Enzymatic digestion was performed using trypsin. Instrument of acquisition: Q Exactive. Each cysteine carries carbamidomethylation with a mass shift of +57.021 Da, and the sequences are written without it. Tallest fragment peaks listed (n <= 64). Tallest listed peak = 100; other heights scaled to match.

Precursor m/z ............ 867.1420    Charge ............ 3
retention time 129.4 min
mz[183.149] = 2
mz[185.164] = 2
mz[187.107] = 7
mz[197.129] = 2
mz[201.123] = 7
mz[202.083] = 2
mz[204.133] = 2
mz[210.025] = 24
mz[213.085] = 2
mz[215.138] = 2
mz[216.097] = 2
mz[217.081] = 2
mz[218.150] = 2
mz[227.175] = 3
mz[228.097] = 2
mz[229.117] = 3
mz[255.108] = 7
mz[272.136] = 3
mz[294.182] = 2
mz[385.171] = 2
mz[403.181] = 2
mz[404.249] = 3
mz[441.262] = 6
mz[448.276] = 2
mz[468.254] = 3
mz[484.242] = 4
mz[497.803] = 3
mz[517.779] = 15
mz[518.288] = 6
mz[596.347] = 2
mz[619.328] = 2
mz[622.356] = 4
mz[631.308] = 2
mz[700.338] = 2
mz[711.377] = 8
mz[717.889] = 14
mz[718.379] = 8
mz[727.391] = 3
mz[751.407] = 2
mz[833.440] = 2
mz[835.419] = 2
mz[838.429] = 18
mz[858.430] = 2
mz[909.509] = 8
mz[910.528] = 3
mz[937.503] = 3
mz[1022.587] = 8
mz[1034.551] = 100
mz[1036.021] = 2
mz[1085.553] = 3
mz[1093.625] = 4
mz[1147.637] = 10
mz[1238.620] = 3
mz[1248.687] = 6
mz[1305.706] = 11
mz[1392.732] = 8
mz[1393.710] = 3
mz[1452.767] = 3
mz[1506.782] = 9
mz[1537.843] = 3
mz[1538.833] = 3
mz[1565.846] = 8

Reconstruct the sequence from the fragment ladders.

The 3+ precursor ion, m/z 867.1420, has neutral mass 2598.404 Da.

y series | from C-terminus | start H2O + H+ (19.018):
y2 218.150: +199.132 = possibly A + K
y 404.249: +186.099 = possibly W, or S + V
y 622.356: +218.107 = possibly A + F
y 751.407: +129.051 = E
y 838.429: +87.022 = S
y 937.503: +99.074 = V
y 1034.551: +97.048 = P
y 1147.637: +113.086 = L/I
y 1248.687: +101.050 = T
y 1305.706: +57.019 = G
y 1392.732: +87.026 = S
y 1506.782: +114.050 = N
Last y -> MH+ (whole peptide): 1092.63 = a gap, left open

b ladder (N-terminus first), start = proton (1.007):
b2 272.136: +271.129 = possibly D + R
b4 468.254: +196.118 = possibly P + V
b5 596.347: +128.093 = K
b6 711.377: +115.030 = D
b8 909.509: +198.132 = a mass that would fit V + V
b9 1022.587: +113.078 = L/I
b10 1093.625: +71.038 = A
b 1452.767: +359.142 = a gap, left open
b 1565.846: +113.079 = L/I

The steps fix [271.129][196.118]KD[198.132]LANSGTLPVSE[218.107][186.099][199.132], where a mass stands for residues that they leave open. Read L as L or I.

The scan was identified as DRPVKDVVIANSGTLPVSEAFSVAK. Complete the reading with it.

DR accounts for the 271.129 gap (calc. 271.128).
PV accounts for the 196.118 gap (calc. 196.121).
VV accounts for the 198.132 gap (calc. 198.137).
AF accounts for the 218.107 gap (calc. 218.106).
SV accounts for the 186.099 gap (calc. 186.100).
AK accounts for the 199.132 gap (calc. 199.132).
Whole peptide: calculated 2598.402 Da, measured 2598.404.

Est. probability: 0.99
Peak identities: 218.150 (y2), 404.249 (y4), 622.356 (y6), 751.407 (y7), 838.429 (y8), 937.503 (y9), 1034.551 (y10), 517.779 (y10^2+), 1147.637 (y11), 1248.687 (y12), 1305.706 (y13), 1392.732 (y14), 1506.782 (y15), 272.136 (b2), 468.254 (b4), 596.347 (b5), 711.377 (b6), 909.509 (b8), 1022.587 (b9), 1093.625 (b10), 1452.767 (b14), 1565.846 (b15), 201.123 (y2-17), 255.108 (b2-17), 717.889 (b14-18^2+), 718.379 (b14-17^2+), 187.107 (int(VS)), 197.129 (int(PV)), 202.083 (int(NS)), 215.138 (int(TL)), 217.081 (int(SE)), 484.242 (int(PVSEA)), 631.308 (int(PVSEAF))